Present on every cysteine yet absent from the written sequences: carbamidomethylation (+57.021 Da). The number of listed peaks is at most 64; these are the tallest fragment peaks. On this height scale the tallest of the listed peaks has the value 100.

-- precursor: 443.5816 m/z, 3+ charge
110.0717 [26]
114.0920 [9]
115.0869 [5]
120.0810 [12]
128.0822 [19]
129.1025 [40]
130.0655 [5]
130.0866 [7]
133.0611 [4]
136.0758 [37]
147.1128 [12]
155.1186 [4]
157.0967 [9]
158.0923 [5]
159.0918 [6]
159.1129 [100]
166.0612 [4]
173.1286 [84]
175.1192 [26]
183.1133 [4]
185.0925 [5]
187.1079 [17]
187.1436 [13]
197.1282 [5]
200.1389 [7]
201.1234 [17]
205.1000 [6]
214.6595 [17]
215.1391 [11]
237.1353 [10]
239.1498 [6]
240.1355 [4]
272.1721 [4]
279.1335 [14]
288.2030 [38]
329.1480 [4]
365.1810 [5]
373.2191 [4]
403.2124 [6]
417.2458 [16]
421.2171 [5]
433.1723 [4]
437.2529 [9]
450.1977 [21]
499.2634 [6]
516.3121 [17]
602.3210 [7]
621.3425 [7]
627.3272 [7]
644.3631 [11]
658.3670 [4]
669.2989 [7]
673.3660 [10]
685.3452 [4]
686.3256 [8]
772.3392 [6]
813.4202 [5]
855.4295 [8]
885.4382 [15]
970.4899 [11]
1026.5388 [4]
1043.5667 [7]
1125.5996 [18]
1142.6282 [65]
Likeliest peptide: SVVRNEQVEIR
Estimated confidence: 99%
Competing matches: nothing close
Formula: C55H97N19O19
Precursor mass error: +1.6 ppm
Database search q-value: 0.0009
Specificity: one end was not made by the enzyme
Peak identities:
* 158.0923 = y(1)-NH3
* 159.1129 = a(2)
* 175.1192 = y(1)
* 187.1079 = b(2)
* 288.2030 = y(2)
* 417.2458 = y(3)
* 499.2634 = internal-VRNE
* 516.3121 = y(4)
* 813.4202 = b(7)
* 1026.5388 = y(8)-NH3
* 1043.5667 = y(8)
* 1125.5996 = y(9)-NH3
* 1142.6282 = y(9)

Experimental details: The sample originates from Mus musculus. Sample conditions: material: testis; genotype: wild type; time: adult; extract: immunoprecipitate. The digesting enzyme was trypsin. Spectra were acquired on Q Exactive. Charge deconvolution was applied to those fragments whose charge was readable.